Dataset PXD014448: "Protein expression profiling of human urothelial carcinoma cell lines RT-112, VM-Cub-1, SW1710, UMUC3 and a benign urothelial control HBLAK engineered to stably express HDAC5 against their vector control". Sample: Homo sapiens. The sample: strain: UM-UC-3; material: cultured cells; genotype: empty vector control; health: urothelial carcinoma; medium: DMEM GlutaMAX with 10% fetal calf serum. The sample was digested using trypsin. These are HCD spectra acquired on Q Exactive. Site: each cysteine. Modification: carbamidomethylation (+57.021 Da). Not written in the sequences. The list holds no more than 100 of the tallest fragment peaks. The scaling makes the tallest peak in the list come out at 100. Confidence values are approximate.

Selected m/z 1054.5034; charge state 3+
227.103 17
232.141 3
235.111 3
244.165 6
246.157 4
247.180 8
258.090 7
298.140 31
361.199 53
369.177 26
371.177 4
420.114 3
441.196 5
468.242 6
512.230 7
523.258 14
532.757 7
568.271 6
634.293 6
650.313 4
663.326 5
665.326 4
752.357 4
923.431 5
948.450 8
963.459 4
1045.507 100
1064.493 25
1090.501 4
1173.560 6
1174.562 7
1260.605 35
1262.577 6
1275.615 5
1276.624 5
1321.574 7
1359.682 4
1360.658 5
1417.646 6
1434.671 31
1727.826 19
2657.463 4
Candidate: TPQPGSPSPNTPCLPEAAVSQPGSAVASDWR
Assignment confidence: very likely
Elemental formula: C135H209N39O47S; Theoretical neutral mass: 3160.4884 Da; Error: -0.0 ppm; Cleavages seen: 14 of 30; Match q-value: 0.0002; Neutral mass: 3160.488 Da; Order not shown by the fragments: T1-S6, P9-N10, P12-C13, P15-A18, G23-V26, A27-D29, W30-R31
Annotated peaks:
| m/z | ion |
|---|---|
| 227.103 | internal-PE |
| 258.090 | internal-PC |
| 298.140 | internal-PEA |
| 361.199 | y2 |
| 369.177 | internal-SPSP |
| 371.177 | internal-PCL |
| 468.242 | internal-PEAAV |
| 523.258 | y10++ |
| 568.271 | b6 |
| 634.293 | y5 |
| 665.326 | b7 |
| 752.357 | b8 |
| 948.450 | y9 |
| 963.459 | b10 |
| 1045.507 | y10 |
| 1064.493 | b11 |
| 1173.560 | y11 |
| 1174.562 | y11 iso1 |
| 1260.605 | y12 |
| 1321.574 | b13 |
| 1359.682 | y13 |
| 1360.658 | y27-H2O++ |
| 1417.646 | b14-NH3 |
| 1434.671 | b14 |
| 1727.826 | y17 |